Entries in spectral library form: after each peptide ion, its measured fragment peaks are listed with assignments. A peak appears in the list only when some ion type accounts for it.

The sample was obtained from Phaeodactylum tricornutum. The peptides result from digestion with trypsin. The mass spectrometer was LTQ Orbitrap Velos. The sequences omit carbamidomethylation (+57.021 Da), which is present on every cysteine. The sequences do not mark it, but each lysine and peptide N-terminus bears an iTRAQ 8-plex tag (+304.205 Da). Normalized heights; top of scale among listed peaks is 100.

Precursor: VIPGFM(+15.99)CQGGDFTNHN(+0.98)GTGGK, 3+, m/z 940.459
> 110.071;5 Imm-H
> 305.210;15 whole tag
> 376.283;10 a1
> 404.278;100 b1
> 451.310;5 y1
> 488.259;11 y7^2+
> 489.366;8 a2
> 508.336;4 y2
> 517.362;97 b2
> 545.282;5 y8^2+
> 565.358;8 y3
> 666.406;3 y4
> 669.342;5 y10^2+
> 671.439;4 b4
> 723.426;37 y5
> 783.868;4 y13^2+
> 818.503;4 b5
> 838.455;25 y6
> 919.127;24 prec-CH4SO^3+
> 934.789;5 prec-NH3^3+
> 975.515;9 y7
> 1089.551;6 y8
> 1103.496;3 y18^2+
> 1120.008;31 y19-CH4SO^2+
> 1143.502;8 y19-NH3^2+
> 1152.009;29 y19^2+
> 1176.550;6 y20-CH4SO^2+
> 1190.599;5 y9
> 1208.559;5 y20^2+
> 1337.681;3 y10
> 1566.764;4 y13
ID confidence: 0.99

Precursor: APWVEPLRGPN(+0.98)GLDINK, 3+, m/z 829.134
> 256.144;2 PW-CO internal
> 284.140;4 PW internal
> 305.210;13 whole tag
> 348.252;8 a1
> 376.246;100 b1
> 451.315;10 y1
> 565.361;5 y2
> 627.368;3 b8^2+
> 659.372;4 b3
> 678.442;11 y3
> 758.440;4 b4
> 761.918;15 b11^2+
> 799.957;13 y12^2+
> 864.475;7 y13^2+
> 887.486;7 b5
> 904.485;7 b14^2+
> 914.016;5 y14^2+
> 914.518;7 y14^2+ isotope
> 963.576;18 y6
> 1007.058;6 y15^2+
> 1046.564;3 y16-H2O^2+
> 1055.581;77 y16^2+
> 1232.698;3 y9
> 1598.907;2 y12
ID confidence: 0.98